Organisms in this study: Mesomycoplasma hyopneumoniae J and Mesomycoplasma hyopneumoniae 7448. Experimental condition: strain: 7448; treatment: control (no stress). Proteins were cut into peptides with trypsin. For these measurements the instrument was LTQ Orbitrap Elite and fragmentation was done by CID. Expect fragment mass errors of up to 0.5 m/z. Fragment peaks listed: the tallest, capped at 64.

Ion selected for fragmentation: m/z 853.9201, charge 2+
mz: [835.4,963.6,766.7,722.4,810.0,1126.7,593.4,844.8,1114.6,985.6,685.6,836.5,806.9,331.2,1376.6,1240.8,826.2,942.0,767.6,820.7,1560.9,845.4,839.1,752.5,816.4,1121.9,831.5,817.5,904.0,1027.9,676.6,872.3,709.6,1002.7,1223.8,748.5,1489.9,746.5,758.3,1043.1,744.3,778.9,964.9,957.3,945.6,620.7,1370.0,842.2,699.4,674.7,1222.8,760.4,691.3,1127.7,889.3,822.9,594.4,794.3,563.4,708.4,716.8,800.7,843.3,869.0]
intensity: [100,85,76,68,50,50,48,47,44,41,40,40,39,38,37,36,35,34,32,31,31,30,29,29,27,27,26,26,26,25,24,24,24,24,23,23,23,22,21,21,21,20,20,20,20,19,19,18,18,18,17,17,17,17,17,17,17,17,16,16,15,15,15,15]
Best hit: SSYENYKLEFDLAK (99%)
Modifications: none | Chemical formula: C78H115N17O26 | Monoisotopic mass: 1705.8199 Da | Precursor error: +3.4 ppm | Share of listed intensity explained: 45% | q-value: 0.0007 | Species: Mesomycoplasma hyopneumoniae | Measured neutral mass: 1705.826 Da
What each peak is: 331.2 [y3]; 593.4 [y5]; 722.4 [y6]; 835.4 [y7]; 963.6 [y8]; 1126.7 [y9]; 1240.8 [y10]; 1370.0 [y11]; 685.6 [y11++]; 744.3 [b6]; 872.3 [b7]; 985.6 [b8]; 1114.6 [b9]; 1376.6 [b11]; 1489.9 [b12]; 1560.9 [b13]; 945.6 [y8-H2O]; 1222.8 [y10-H2O]; 844.8 [precursor-H2O++]; 594.4 [y5 isotope]; 836.5 [y7 isotope]; 1127.7 [y9 isotope]